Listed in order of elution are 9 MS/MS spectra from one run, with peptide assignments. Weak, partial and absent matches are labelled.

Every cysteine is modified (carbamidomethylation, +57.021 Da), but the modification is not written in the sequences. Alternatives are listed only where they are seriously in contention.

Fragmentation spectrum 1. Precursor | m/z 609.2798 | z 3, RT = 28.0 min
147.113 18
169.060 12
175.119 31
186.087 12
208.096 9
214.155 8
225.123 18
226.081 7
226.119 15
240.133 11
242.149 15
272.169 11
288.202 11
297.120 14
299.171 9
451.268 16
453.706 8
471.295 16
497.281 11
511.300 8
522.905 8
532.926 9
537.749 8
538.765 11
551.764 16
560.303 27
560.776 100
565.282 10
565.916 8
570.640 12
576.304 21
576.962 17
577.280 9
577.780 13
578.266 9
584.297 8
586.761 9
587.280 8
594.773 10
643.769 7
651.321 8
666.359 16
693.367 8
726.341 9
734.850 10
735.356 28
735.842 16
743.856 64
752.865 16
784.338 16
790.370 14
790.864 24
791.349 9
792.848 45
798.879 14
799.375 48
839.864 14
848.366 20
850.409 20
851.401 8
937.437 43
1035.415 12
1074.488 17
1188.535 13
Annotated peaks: 175.119 y1, 214.155 a2, 225.123 b2-NH3, 242.149 b2, 288.202 y2, 299.171 b3, 451.268 y3, 537.749 y9-H3PO4++, 594.773 y10-H3PO4++, 643.769 y10++, 651.321 y11-H3PO4++, 666.359 y5, 743.856 y13-H3PO4++, 784.338 y13-NH3++, 792.848 y13++, 848.366 y14-NH3++, 850.409 y7-H3PO4, 937.437 y8-H3PO4, 1035.415 y8, 1074.488 y9-H3PO4, 1188.535 y10-H3PO4
Top candidate: IQGQLNHSDS[Phospho]SQYIR
Probability: 95%
PTMs: phosphorylation on S10
Error: +1.1 ppm
Species: Mus musculus
Order not shown by the fragments: I1-Q2, Q4-L5, N6-H7, S8-S10, S11-Q12

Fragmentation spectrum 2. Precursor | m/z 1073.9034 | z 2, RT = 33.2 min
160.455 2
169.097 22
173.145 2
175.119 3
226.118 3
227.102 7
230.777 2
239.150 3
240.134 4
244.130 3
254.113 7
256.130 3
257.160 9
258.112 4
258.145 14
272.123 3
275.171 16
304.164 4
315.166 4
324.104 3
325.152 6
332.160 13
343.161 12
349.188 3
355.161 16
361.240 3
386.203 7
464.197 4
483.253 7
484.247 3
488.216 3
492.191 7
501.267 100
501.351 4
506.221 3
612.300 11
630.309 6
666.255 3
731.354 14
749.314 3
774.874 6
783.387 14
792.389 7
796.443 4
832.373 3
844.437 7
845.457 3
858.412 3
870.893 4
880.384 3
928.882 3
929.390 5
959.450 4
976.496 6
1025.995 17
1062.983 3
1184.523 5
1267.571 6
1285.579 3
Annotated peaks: 169.097 internal PA, 227.102 internal EP, 244.130 a3, 254.113 b3-H2O, 256.130 internal SPA, 257.160 y2-H2O, 258.145 y2-NH3, 272.123 b3, 275.171 y2, 315.166 a4, 325.152 b4-H2O, 332.160 internal PAY, 343.161 b4, 355.161 internal PEQ, 386.203 y3-H2O, 483.253 y4-H2O, 484.247 y4-NH3, 488.216 b5-H2O, 492.191 internal PAYC, 501.267 y4, 506.221 b5, 612.300 y5-H2O, 630.309 y5, 666.255 b6, 731.354 y6, 844.437 y7
Top candidate: SSPAYCTS[Phospho]S[Phospho]SDITEPEQK
Probability: 25%
Runners-up: SSPAYCTS[Phospho]SS[Phospho]DITEPEQK (15%); SSPAYCT[Phospho]S[Phospho]SSDITEPEQK (15%); SSPAYCT[Phospho]SS[Phospho]SDITEPEQK (15%)
The peaks do not settle the modification site.

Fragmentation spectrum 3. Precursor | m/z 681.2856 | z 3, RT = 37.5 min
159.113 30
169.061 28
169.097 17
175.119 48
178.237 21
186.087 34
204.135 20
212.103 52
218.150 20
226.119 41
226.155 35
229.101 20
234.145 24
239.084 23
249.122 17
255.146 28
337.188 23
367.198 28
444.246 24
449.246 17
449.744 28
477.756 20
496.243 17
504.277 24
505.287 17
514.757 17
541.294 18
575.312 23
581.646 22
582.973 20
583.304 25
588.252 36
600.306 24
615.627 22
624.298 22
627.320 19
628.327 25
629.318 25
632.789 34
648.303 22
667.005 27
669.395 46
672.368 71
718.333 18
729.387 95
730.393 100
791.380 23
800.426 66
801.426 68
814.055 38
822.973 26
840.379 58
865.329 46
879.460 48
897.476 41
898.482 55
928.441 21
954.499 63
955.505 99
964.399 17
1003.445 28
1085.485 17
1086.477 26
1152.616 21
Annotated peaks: 204.135 y2, 367.198 y3, 496.243 y4, 624.298 y5, 840.379 y7, 1003.445 y8
Top candidate: GSSQPNLS[Phospho]TSYSEQEYGK
Probability: 35%
Runners-up: GSSQPNLSTS[Phospho]YSEQEYGK (15%); GSS[Phospho]QPNLSTSYSEQEYGK (10%); GSSQPNLST[Phospho]SYSEQEYGK (10%)
The peaks do not settle the modification site.

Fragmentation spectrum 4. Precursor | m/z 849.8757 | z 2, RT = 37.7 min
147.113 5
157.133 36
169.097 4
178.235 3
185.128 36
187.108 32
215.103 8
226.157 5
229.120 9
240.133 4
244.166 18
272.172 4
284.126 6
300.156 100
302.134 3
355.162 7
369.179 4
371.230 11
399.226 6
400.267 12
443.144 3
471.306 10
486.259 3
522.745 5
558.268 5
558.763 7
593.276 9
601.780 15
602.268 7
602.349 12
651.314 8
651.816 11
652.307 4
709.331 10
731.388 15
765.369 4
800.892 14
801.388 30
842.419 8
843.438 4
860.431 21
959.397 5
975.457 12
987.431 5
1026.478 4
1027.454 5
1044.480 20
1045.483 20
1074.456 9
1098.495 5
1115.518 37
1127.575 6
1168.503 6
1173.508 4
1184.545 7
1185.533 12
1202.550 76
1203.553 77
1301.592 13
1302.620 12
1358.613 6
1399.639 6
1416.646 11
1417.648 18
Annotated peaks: 147.113 y1, 157.133 a2, 169.097 internal VS-H2O, 185.128 b2, 187.108 internal VS, 215.103 internal DV, 226.157 y2-H2O, 229.120 internal LD, 244.166 y2, 284.126 internal DVS-H2O, 300.156 b3, 302.134 internal DVS, 371.230 a4, 399.226 b4, 400.267 y3, 471.306 y4, 486.259 b5, 522.745 y9-H3PO4++, 558.268 y10-H3PO4++, 601.780 y11-H3PO4++, 602.349 y5, 651.314 y12-H3PO4++, 651.816 y12-H3PO4++ isotope, 731.388 y6, 765.369 y14-H3PO4++, 800.892 precursor-H3PO4++, 842.419 y7-H2O, 860.431 y7, 975.457 y8, 1044.480 y9-H3PO4, 1045.483 y9-H3PO4 isotope, 1115.518 y10-H3PO4, 1202.550 y11-H3PO4, 1203.553 y11-H3PO4 isotope, 1416.646 y13-H3PO4, 1417.648 y13-H3PO4 isotope
Top candidate: ALDVSAS[Phospho]DEEMARPK
Probability: 99%
PTMs: phosphorylation on S7
Error: +2.2 ppm
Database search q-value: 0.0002
Species: Mus musculus
Order not shown by the fragments: A1-L2, A6-S7

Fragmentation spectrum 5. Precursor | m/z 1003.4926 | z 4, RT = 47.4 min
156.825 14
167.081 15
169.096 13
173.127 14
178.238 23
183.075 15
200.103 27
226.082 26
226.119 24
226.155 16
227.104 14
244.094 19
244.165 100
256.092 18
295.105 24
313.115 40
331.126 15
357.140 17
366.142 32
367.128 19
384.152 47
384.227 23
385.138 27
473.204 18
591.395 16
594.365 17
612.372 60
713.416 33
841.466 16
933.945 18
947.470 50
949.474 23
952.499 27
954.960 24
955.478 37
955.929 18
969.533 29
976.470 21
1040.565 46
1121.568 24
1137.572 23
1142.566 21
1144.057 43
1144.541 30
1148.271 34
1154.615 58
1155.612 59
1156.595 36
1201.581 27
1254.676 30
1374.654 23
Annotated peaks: 169.096 internal AP, 200.103 internal AQ, 226.082 b2-H2O, 226.119 internal PQ, 226.155 y2-H2O, 244.094 b2, 244.165 y2, 313.115 b3-H2O, 331.126 b3, 384.152 b4-H2O, 384.227 y4-H2O, 385.138 b4-NH3, 473.204 b5, 594.365 y6-H2O, 612.372 y6, 713.416 y7, 841.466 y8, 952.499 y9-NH3, 969.533 y9, 1040.565 y10, 1137.572 y11-NH3, 1154.615 y11, 1155.612 y11 isotope
Top candidate: ENSAAPS[Phospho]PGRPQSASPAKEEQKSETLVNAQQTPLGTPK
Probability: 40%
Runners-up: ENSAAPSPGRPQSAS[Phospho]PAKEEQKSETLVNAQQTPLGTPK (30%); ENSAAPSPGRPQS[Phospho]ASPAKEEQKSETLVNAQQTPLGTPK (10%)
The peaks do not settle the modification site.

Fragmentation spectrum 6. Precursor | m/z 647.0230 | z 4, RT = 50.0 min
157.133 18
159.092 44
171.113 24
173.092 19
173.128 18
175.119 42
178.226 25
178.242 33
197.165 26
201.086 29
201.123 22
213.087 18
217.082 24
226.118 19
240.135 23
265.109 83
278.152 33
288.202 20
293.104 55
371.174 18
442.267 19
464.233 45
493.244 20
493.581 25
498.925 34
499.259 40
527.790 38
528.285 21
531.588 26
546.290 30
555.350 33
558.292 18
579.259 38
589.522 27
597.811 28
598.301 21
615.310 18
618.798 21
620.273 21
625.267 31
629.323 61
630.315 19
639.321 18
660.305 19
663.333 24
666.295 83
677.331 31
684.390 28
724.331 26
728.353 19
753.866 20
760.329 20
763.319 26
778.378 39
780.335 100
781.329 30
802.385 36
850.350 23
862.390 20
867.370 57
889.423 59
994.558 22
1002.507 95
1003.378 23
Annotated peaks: 159.092 W immonium, 278.152 y2, 442.267 b4, 464.233 y3, 555.350 b5, 579.259 y4, 666.295 y5, 684.390 b6, 763.319 y6-NH3, 780.335 y6, 850.350 y7-NH3, 867.370 y7
Top candidate: KIAELEEERS[Phospho]QGS[Phospho]TSNSDWMK
Probability: 75%
Runners-up: KIAELEEERSQGS[Phospho]T[Phospho]SNSDWMK (10%); KIAELEEERS[Phospho]QGST[Phospho]SNSDWMK (10%)
The peaks do not settle the modification site.
Species: Mus musculus

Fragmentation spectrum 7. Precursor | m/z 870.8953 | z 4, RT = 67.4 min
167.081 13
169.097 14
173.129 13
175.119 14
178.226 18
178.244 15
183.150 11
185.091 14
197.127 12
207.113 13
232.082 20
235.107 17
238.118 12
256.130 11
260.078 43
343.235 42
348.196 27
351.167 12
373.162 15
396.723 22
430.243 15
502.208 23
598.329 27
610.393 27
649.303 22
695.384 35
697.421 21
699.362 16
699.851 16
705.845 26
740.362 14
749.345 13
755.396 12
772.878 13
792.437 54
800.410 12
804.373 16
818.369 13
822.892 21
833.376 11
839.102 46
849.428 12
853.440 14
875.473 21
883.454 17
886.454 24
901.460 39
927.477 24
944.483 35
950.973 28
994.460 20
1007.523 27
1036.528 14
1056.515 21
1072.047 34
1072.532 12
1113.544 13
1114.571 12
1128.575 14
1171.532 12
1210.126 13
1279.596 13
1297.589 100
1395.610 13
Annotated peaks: 169.097 b2-NH3, 175.119 y1, 207.113 y4-NH3++, 238.118 internal PAS-H2O, 256.130 internal PAS, 348.196 y7++, 396.723 y8++, 430.243 y4, 598.329 y6, 649.303 b13-H3PO4++, 695.384 y7, 792.437 y8, 800.410 b8, 875.473 y9-H3PO4, 883.454 b9-H2O, 901.460 b9, 1113.544 b11, 1297.589 b13-H3PO4
Top candidate: KGTTPSDLTPDDS[Phospho]PLQSFPASPTST[Phospho]PPPAPASR
Probability: 40%
Runners-up: KGTTPSDLTPDDSPLQSFPAS[Phospho]PTST[Phospho]PPPAPASR (15%); KGTTPSDLTPDDS[Phospho]PLQSFPAS[Phospho]PTSTPPPAPASR (10%); KGTTPSDLTPDDS[Phospho]PLQS[Phospho]FPASPTSTPPPAPASR (5%)
The peaks do not settle the modification site.

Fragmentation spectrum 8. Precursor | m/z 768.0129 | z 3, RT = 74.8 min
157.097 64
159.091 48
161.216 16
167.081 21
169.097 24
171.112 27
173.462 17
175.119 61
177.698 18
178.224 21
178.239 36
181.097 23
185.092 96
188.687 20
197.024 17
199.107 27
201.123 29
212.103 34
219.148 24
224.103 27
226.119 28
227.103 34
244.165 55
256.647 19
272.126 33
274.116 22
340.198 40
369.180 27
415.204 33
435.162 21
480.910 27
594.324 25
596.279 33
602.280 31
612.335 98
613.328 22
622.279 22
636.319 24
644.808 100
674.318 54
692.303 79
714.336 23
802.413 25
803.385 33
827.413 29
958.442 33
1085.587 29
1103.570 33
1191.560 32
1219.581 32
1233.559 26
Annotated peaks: 157.097 y3-H3PO4++, 159.091 W immonium, 167.081 b2-H3PO4, 244.165 y2, 340.198 internal PNK, 369.180 internal SPPS, 594.324 y6-H3PO4, 692.303 y6, 803.385 y14++, 1219.581 y11
Top candidate: S[Phospho]PSPTFSWLPNKTSPPSS[Phospho]PK
Probability: 10%
Runners-up: SPSPT[Phospho]FSWLPNKTSPPSS[Phospho]PK (10%); SPS[Phospho]PTFSWLPNKTSPPSS[Phospho]PK (10%); SPSPT[Phospho]FSWLPNKTS[Phospho]PPSSPK (10%)
The peaks do not settle the modification site.

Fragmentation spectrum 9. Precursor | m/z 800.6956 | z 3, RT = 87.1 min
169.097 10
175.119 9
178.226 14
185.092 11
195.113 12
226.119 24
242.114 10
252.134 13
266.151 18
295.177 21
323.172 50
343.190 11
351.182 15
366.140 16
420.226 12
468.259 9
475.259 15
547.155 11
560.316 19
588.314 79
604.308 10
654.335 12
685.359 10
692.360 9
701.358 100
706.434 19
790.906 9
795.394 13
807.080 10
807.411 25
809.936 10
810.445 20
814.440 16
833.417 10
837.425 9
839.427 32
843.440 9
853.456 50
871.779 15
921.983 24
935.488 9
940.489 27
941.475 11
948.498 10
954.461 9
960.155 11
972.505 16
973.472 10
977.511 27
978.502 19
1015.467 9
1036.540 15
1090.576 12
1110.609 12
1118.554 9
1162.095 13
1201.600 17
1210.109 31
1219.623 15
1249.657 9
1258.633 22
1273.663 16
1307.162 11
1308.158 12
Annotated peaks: 175.119 y1, 351.182 y6++, 366.140 b4-H3PO4, 475.259 y4, 547.155 b5-H2O, 604.308 y5, 701.358 y6, 814.440 y7, 977.511 y8, 1090.576 y9, 1201.600 y10-H2O, 1219.623 y10
Top candidate: [Gln->pyro-Glu]-QNS[Phospho]ATESAESIEIYIPEAQTR
Probability: 60%
Runners-up: [Gln->pyro-Glu]-QNSATESAES[Phospho]IEIYIPEAQTR (10%); [Gln->pyro-Glu]-QNSAT[Phospho]ESAESIEIYIPEAQTR (10%); [Gln->pyro-Glu]-QNSATES[Phospho]AESIEIYIPEAQTR (5%)
The peaks do not settle the modification site.
Species: Mus musculus

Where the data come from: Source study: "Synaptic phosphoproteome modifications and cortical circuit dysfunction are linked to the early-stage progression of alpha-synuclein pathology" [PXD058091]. Organism of origin: Mus musculus. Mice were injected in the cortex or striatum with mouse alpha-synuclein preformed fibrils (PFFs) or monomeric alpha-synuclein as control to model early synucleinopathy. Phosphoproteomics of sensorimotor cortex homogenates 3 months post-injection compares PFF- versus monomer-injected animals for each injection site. Recorded for this sample: strain: C57; material: sensorimotor cortex homogenate; treatment: monomeric alpha-synuclein (control); time: 3 months post-injection; extract: phosphopeptide enrichment (PolyMAC). The peptides result from digestion with trypsin. Note that the data were acquired on Orbitrap Fusion Lumos with HCD fragmentation.